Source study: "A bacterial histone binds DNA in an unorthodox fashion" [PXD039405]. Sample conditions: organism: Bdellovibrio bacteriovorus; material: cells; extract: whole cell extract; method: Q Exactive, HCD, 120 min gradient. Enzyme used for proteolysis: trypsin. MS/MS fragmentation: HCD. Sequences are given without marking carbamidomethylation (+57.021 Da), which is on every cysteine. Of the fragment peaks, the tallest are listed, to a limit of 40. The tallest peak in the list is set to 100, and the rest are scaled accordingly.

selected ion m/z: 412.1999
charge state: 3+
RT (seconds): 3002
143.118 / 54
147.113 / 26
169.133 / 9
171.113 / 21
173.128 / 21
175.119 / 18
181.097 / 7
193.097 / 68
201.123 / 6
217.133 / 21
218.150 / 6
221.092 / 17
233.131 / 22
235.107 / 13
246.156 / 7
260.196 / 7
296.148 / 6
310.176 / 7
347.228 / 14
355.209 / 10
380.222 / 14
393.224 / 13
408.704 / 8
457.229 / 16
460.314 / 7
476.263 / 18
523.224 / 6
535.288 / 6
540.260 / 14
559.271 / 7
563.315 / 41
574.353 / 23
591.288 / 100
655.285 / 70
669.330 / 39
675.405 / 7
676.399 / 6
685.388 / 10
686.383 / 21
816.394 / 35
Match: GYTPFGQEHAK
Confidence: 99%
Lower-ranked matches: none in contention
Modified residues: none | Error: +0.0 ppm | Backbone bonds with an ion: 7 of 10 | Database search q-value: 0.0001 | Neutral mass: 1233.578 Da
Ions assigned: 147.113: y(1), 193.097: a(2), 201.123: y(2)-17, 218.150: y(2), 221.092: b(2), 355.209: y(3), 408.704: y(7)^2, 457.229: y(8)^2, 669.330: y(6), 816.394: y(7)